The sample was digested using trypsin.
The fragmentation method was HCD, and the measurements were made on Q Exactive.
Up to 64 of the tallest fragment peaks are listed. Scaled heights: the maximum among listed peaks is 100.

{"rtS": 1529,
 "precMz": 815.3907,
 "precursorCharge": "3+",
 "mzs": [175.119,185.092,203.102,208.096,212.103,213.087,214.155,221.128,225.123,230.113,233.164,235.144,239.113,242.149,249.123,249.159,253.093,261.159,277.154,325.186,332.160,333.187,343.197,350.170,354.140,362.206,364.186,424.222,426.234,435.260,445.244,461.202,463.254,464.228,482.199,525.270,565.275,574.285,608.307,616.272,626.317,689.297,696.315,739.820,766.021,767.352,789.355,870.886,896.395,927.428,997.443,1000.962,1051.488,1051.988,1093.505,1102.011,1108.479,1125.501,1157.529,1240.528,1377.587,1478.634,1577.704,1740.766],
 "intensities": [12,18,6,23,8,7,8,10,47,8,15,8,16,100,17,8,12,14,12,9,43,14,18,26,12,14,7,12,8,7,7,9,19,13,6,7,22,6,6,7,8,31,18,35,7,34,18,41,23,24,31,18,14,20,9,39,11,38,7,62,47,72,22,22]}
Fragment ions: [(175.119, "y1"), (185.092, "internal TT-H2O"), (203.102, "internal TT"), (212.103, "internal QT-H2O"), (214.155, "a2"), (221.128, "internal TF-CO"), (225.123, "b2-NH3"), (230.113, "internal QT"), (233.164, "internal FI-CO"), (239.113, "internal TH"), (242.149, "b2"), (249.123, "internal TF"), (249.159, "internal IY-CO"), (253.093, "internal HD"), (261.159, "internal FI"), (277.154, "internal IY"), (325.186, "b3-H2O"), (332.160, "internal TTF-H2O"), (333.187, "y3"), (343.197, "b3"), (350.170, "internal TTF"), (354.140, "internal THD"), (362.206, "internal TFI"), (364.186, "internal YVT"), (424.222, "internal FIY"), (426.234, "b4-H2O"), (463.254, "internal TTFI"), (464.228, "y4"), (482.199, "internal THDQ"), (525.270, "internal TFIY"), (565.275, "y5"), (574.285, "b5-NH3"), (689.297, "y12++"), (696.315, "y6"), (739.820, "y13++"), (767.352, "y7"), (789.355, "y14++"), (870.886, "y15++"), (896.395, "y8"), (927.428, "y16++"), (997.443, "y9"), (1000.962, "y17++"), (1051.488, "y18++"), (1051.988, "y18++ isotope"), (1093.505, "y19-NH3++"), (1102.011, "y19++"), (1108.479, "y10-NH3"), (1125.501, "y10"), (1157.529, "y20-NH3++"), (1240.528, "y11"), (1377.587, "y12"), (1478.634, "y13"), (1577.704, "y14"), (1740.766, "y15")]
Candidate: LQTTFIYVTHDQTEAMTMGTR
Posterior probability: 0.99
Alternatives: none in contention
Modified residues: none
Share of listed intensity explained: 93%
Taxon: Thermoclostridium stercorarium
Order not fixed by the main ion series: L1-Q2, G19-T20